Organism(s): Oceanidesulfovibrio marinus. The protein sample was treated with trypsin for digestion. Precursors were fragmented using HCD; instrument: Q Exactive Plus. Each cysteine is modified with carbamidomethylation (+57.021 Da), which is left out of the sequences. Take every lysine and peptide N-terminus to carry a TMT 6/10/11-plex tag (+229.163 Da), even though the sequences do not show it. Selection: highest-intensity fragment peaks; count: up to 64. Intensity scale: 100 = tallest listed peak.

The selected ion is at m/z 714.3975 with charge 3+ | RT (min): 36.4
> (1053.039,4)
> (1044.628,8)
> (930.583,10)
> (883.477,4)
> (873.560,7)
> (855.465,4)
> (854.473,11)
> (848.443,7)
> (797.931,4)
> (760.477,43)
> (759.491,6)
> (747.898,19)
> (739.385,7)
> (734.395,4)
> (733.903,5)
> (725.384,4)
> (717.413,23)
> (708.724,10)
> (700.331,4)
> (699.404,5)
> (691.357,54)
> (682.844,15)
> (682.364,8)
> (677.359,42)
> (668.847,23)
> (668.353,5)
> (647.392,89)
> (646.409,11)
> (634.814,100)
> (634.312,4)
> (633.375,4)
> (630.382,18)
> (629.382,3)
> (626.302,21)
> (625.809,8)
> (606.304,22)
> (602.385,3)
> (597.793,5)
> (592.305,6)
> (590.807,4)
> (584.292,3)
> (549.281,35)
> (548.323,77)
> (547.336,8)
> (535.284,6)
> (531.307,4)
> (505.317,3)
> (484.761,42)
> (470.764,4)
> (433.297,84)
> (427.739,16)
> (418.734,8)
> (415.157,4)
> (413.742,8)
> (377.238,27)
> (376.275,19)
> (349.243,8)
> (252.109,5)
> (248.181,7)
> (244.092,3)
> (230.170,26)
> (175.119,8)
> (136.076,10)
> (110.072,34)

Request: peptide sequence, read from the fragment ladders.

In neutral form, the 3+ precursor at m/z 714.3975 has a mass of 2140.171 Da.

y series, C-terminal end first, starting from the mass of water plus a proton (19.018):
y1 376.275: +357.257 = K(+229.16)
y2 433.297: +57.022 = G
y3 548.323: +115.026 = a gap consistent with D
y4 647.392: +99.069 = V
y5 760.477: +113.085 = L/I
y6 873.560: +113.083 = L/I
y7 930.583: +57.023 = G
y8 1044.628: +114.045 = N
MH+ exceeds the last y ion by 1096.55, corresponding to a gap, not read here

Stepping through the b ions from the N-terminus, beginning from a proton (1.007):
b1 377.238: +376.231 = F with the terminal +229.16
b 630.382: +253.144 = a gap consistent with P + R
b 717.413: +87.031 = S
b 854.473: +137.060 = H

Across the two ladders, b 854.473 to the complement of y 1044.628: 243.08 = a gap consistent with D + Q, or E + N, or G + W

Combined: F[253.144 Da]SH[243.08 Da]NGLLV[115.026 Da]GK. These steps give only the mass of each gap. L = Leu or Ile.

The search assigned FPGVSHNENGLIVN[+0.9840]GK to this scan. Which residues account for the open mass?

253.144: PGV, 253.143 by calculation
243.08: NE, 243.086 by calculation
115.026: N[+0.9840], 115.027 by calculation
The whole peptide comes to 2140.168 Da, against 2140.171 measured.

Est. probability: 99%
Peak labels: imm H at 110.07; whole tag at 230.17; int(NE) at 244.09; int(HN) at 252.11; a1 at 349.24; y1 at 376.28; b1 at 377.24; int(NENG) at 415.16; b6-H2O++ at 418.73; b6++ at 427.74; y2 at 433.30; b7++ at 484.76; y3 at 548.32; b8++ at 549.28; b9-NH3++ at 597.79; a4 at 602.39; b9++ at 606.30; b10-H2O++ at 625.81; b10-NH3++ at 626.30; y4-H2O at 629.38; b4 at 630.38; b10++ at 634.81; y4 at 647.39; b11-NH3++ at 682.84; b11++ at 691.36; b5-H2O at 699.40; prec-NH3+++ at 708.72; b5 at 717.41; b12-NH3++ at 739.39; b12++ at 747.90; y5 at 760.48; b6 at 854.47; y6 at 873.56; y7 at 930.58; y8 at 1044.63